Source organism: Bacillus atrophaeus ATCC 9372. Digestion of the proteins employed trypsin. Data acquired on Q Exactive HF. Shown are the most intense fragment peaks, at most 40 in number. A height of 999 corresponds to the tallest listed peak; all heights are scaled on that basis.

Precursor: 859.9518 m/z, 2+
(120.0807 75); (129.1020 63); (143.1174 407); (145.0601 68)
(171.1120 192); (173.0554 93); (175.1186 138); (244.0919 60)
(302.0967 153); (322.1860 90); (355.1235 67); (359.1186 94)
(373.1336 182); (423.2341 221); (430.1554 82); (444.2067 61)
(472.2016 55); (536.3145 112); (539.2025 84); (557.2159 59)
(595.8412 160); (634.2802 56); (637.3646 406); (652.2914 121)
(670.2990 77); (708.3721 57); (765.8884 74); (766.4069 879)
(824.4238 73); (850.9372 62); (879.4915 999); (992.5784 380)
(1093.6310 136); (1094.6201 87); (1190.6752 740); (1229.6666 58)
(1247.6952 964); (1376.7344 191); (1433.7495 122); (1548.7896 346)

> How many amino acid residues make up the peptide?
Residues: 16.

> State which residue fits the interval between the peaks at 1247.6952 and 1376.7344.
Observed difference: 129.0392. Matching residue: glutamate (E). Residue mass: 129.0426.

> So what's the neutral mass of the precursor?
1717.889 Da, where the mass equals 2 times (m/z − 1.00728).

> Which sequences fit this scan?
AVN[+0.9840]GEGPTLIETLTFR
Chance of being right: 0.99

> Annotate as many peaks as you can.
y7 at 879.4915; y11 at 1247.6952; y6 at 766.4069; y10 at 1190.6752; a2 at 143.1174; y5 at 637.3646; y8 at 992.5784; y14 at 1548.7896; y3 at 423.2341; b2 at 171.1120; y12 at 1376.7344; y10++ at 595.8412; internal N[+0.9840]GE at 302.0967; y1 at 175.1186; y9 at 1093.6310; y13 at 1433.7495; y4 at 536.3145; internal N[+0.9840]GEG at 359.1186; internal N[+0.9840]G at 173.0554; y2 at 322.1860; immonium F at 120.0807; y14-H2O++ at 765.8884; y15++ at 824.4238; internal N[+0.9840]G-CO at 145.0601; precursor-H2O++ at 850.9372; a5 at 444.2067; internal GEG at 244.0919; y13-H2O++ at 708.3721; b5 at 472.2016

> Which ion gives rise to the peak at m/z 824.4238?
For m/z 824.4238, the assignment is y15++: the last 15 residues (VNGEGPTLIETLTFR), charge 2+.